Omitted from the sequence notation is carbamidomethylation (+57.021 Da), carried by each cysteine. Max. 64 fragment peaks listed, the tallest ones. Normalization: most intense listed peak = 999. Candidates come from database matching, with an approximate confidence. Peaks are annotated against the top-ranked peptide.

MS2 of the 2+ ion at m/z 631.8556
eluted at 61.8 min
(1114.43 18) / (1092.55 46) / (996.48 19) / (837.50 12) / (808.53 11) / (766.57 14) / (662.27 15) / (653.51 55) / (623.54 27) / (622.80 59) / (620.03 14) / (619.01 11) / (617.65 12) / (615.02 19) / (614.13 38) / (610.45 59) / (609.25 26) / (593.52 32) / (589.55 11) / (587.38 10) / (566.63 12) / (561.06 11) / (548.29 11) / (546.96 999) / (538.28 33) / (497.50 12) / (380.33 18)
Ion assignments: y6 (653.51) | y10(2+) (546.96) | b6 (610.45) | b6-NH3 (593.52) | p-H2O(2+) (622.80)
Peptide: GLPDNISSVLNK(+6)
P(correct): 99%
Close rivals: none found
Elemental formula: C48[13C]6H93N15O19
Theoretical neutral mass: 1261.6973 Da
Error: -0.6 ppm
Share of listed intensity explained: 75%
Backbone bonds with an ion: 2 of 11
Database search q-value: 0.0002
Observed mass: 1261.697 Da
Residues the ladder does not order: G1-L2, P3-I6, S7-K12

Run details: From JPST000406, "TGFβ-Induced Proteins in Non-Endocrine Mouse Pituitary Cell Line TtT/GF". The sample was taken from Mus musculus. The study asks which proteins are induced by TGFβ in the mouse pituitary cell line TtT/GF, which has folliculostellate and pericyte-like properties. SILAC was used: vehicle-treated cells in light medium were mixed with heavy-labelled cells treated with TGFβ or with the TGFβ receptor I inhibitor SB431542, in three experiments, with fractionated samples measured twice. Experimental condition: strain: TtT/GF; material: cultured cells; silac mix: vehicle (light) and SB431542 TGFβ receptor I inhibitor (heavy); fraction: fraction 24. The peptides result from digestion with trypsin. The instrument in this experiment was LTQ Orbitrap. Fragments were measured at unit resolution, so match them within 0.5 m/z.